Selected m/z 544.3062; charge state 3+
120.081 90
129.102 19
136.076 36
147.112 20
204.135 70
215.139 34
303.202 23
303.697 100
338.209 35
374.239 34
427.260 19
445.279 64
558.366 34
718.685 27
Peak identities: y1 at 147.112 | y2 at 204.135 | y3 at 303.202 | y4 at 374.239 | y5 at 445.279 | y6 at 558.366 | b4 at 427.260 | y1-H2O at 129.102 | b3-H2O at 338.209 | a2 at 215.139 | imm. F at 120.081
Sequence: ELIAFQEEIIAAVGK
Chance of being right: 0.99
Modified residues: none
Molecular formula: C75H123N17O23
Error: -0.6 ppm
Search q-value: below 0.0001
Protein's organism: Streptococcus mutans
Measured neutral mass: 1629.897 Da
Order not shown by the fragments: E1-A4, F5-I9

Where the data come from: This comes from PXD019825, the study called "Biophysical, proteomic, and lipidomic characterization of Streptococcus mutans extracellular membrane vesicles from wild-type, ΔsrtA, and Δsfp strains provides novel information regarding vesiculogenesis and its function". Sample from Streptococcus mutans serotype C. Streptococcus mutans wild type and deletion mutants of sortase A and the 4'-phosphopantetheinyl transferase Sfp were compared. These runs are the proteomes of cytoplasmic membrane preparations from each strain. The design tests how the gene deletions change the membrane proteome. Sample details: material: cytoplasmic membrane; medium: Terleckyj defined medium; genotype: srtA deletion. Protease for the digest: trypsin. The mass spectrometer was Q Exactive HF.